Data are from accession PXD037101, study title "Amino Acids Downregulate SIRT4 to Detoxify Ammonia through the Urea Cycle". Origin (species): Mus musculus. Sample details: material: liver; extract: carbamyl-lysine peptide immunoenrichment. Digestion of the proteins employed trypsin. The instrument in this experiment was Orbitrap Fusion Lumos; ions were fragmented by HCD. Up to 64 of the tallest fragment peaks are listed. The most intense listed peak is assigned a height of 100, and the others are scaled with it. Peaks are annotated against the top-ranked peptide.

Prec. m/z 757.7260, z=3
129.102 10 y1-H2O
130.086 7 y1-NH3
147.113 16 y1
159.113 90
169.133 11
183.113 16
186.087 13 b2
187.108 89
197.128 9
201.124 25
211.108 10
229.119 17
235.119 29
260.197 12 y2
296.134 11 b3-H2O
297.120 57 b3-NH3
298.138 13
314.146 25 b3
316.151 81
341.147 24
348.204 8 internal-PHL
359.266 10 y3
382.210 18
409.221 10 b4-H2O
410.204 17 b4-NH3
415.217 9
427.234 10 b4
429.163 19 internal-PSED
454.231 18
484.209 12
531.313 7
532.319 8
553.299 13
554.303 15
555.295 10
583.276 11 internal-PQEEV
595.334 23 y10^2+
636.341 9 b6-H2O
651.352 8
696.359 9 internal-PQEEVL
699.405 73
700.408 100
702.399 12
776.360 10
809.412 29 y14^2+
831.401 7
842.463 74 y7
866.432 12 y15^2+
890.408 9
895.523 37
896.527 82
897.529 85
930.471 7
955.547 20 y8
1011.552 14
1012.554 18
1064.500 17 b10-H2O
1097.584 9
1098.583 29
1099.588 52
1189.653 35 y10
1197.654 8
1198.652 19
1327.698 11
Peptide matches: {"QGQIINPSEDPHLPQEEVLK": 0.99}
Elemental formula: C99H159N27O34
Theoretical neutral mass: 2270.1543 Da
Cleavages seen: 11 of 19
Organism: Mus musculus
Precursor neutral mass: 2270.156 Da
Order taken from the database: Q1-G2, P7-D10, P11-H12, P14-E17
Further peaks fit a co-eluting peptide: SVEVSDPVPAGDLVK, 2+, precursor 756.40. Ions: b2 187.108, b3 316.151, b4 415.217, y5 531.313, y7 699.405, y9 895.523, y11 1097.584